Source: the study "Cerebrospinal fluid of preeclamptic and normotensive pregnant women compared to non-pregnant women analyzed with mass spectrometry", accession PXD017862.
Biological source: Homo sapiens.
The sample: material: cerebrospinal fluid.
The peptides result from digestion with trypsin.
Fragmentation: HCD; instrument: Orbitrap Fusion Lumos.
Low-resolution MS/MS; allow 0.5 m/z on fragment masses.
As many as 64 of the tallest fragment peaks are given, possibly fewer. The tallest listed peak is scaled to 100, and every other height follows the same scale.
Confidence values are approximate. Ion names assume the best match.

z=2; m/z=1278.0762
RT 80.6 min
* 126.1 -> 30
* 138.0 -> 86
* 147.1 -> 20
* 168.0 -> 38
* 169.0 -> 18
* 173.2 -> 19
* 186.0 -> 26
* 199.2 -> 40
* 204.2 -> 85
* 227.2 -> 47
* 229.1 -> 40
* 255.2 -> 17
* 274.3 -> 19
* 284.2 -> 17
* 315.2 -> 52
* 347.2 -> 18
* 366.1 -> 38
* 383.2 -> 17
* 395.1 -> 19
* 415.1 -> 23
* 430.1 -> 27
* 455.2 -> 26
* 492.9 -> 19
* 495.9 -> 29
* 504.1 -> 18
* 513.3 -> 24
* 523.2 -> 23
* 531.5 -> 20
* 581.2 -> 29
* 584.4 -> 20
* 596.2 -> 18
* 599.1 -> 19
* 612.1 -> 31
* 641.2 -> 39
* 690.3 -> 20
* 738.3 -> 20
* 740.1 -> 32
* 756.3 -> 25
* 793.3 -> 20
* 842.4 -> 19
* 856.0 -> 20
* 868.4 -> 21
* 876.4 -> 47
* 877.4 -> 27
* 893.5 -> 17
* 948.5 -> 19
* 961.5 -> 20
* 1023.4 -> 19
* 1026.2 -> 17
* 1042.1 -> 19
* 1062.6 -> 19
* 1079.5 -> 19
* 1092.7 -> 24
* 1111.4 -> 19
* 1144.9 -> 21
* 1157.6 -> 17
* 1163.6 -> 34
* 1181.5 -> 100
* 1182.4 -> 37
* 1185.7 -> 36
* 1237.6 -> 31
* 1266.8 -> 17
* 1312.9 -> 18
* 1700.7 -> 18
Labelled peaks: 147.1: y1 +K, 315.2: y3 +PA, 430.1: y4 +D, 876.4: y8, 1023.4: y9 +F, 1181.5: y11 +GT, 1700.7: y16, 227.2: b2 +LL, 455.2: b4 +NN, 641.2: b5 +W, 756.3: b6 +D, 1042.1: y19-H2O²⁺, 738.3: b6-H2O, 199.2: a2, 877.4: y8 isotope, 1182.4: y11 isotope
Top candidate: LLNNWDVCADMVGTFTDTEDPAK
Probability correct: 99%
Calculated monoisotopic mass: 2554.1356 Da; Mass error: +0.9 ppm; Matched intensity: 32%; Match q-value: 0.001; Source protein: Retinol-binding protein 4 (RBP4, P02753); Protein positions: 81-103; Species: Homo sapiens; Stretches of unproven order: C8-V12, G13-T14, T16-E19, P21-A22